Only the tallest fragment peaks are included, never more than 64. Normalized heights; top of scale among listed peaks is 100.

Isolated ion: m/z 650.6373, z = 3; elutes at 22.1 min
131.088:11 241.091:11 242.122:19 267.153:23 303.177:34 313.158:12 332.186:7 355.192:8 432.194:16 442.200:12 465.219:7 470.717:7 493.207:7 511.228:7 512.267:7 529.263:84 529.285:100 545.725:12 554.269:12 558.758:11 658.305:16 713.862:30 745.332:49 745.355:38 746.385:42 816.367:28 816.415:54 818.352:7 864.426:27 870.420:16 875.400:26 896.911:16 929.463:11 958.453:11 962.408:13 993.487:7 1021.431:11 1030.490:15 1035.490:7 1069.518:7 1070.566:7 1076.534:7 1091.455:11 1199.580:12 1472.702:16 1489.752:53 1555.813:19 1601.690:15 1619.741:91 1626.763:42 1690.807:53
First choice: GTTAEEERM(+15.99)LASEPEQR [near certain]
Modified residues: oxidation on M9 | Calculated mass: 1948.8796 Da | Matched intensity: 44% | Bond coverage: 9 of 16 | Order not fixed by the main ion series: G1-T3, E5-R8, P14-E15, Q16-R17
Annotation: 242.122: b3-H2O | 303.177: y2 | 313.158: b4-H2O | 442.200: b5-H2O | 511.228: b9²⁺ | 512.267: y4-NH3 | 529.263: y4 | 558.758: b10-H2O²⁺ | 658.305: y5 | 745.355: y6 | 816.367: y7 | 929.463: y8 | 1021.431: b9 | 1076.534: y9 | 1472.702: y12-H2O | 1601.690: y13-H2O | 1619.741: y13 | 1626.763: y14-CH4SO | 1690.807: y14

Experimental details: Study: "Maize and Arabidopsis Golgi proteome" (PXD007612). Species listed for the study: Arabidopsis thaliana and Zea mays. Proteins were digested with trypsin. Note that the instrument was TripleTOF 5600.